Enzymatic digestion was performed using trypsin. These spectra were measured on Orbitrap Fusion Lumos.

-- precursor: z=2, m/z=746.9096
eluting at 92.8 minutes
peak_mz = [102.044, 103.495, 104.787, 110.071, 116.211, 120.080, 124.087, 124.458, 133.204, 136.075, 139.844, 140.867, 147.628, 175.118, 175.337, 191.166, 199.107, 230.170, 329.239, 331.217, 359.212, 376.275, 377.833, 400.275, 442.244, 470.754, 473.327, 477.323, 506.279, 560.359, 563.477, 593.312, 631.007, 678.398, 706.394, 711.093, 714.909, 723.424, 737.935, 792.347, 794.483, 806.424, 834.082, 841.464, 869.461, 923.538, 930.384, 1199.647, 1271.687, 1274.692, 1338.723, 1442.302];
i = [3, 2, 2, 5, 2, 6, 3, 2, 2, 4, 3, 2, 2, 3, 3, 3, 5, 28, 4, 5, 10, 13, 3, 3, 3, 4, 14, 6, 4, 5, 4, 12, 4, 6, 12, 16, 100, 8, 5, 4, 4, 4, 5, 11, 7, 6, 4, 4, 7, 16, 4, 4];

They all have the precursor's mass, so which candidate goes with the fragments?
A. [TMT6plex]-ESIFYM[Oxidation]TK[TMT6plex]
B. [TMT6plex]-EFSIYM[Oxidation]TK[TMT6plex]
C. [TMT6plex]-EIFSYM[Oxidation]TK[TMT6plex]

Answer: B

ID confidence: firm, 99%
What each peak is: 120.080 is Imm-F, 136.075 is Imm-Y, 230.170 is whole tag, 331.217 is a_1, 359.212 is b_1, 376.275 is y_1, 442.244 is y_5-NH3²⁺, 477.323 is y_2, 506.279 is b_2, 560.359 is y_3-CH4SO, 593.312 is b_3, 678.398 is a_4, 706.394 is b_4, 714.909 is precursor-CH4SO²⁺, 723.424 is y_4-CH4SO, 841.464 is a_5, 869.461 is b_5, 923.538 is y_6-CH4SO